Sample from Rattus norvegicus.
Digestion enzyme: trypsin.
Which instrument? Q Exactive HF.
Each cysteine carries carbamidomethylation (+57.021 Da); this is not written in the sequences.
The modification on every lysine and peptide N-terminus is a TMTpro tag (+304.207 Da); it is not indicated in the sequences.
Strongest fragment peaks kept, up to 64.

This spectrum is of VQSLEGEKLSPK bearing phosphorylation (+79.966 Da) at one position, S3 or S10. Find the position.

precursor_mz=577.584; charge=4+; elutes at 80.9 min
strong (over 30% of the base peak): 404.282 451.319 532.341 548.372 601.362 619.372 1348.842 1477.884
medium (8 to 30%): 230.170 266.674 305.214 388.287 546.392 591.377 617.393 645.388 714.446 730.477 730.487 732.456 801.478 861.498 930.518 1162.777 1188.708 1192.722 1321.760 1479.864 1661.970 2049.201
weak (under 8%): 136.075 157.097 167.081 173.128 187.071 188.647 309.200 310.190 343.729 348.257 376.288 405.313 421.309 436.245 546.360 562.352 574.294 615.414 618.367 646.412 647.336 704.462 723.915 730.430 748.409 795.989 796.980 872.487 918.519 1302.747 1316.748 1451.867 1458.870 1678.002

Agreement with b3 at 619.372, b4 at 732.456 and b8 at 1479.864 is found for S10 but not for S3. It sits on S10: VQSLEGEKLS(ph)PK.

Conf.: 99%
Fragment matches:
mz,ion
451.319,y1 +K
548.372,y2 +P
723.915,y7^2
404.282,b1 +V
532.341,b2 +Q
619.372,b3 +S
732.456,b4 +L
861.498,b5 +E
918.519,b6 +G
1479.864,b8 +EK
796.980,b9^2 +L
617.393,y3-H3PO4
309.200,y3-H3PO4^2
730.477,y4-H3PO4
1162.777,y5-H3PO4
646.412,y6-H3PO4^2
1348.842,y7-H3PO4
1477.884,y8-H3PO4
795.989,y9-H3PO4^2
1678.002,y10-H3PO4
601.362,b3-H2O
714.446,b4-H2O
1661.970,b10-H3PO4
376.288,a1
591.377,a3
704.462,a4
1451.867,a8
187.071,internal EG
546.392,internal KL
562.352,internal EK
305.214,intact tag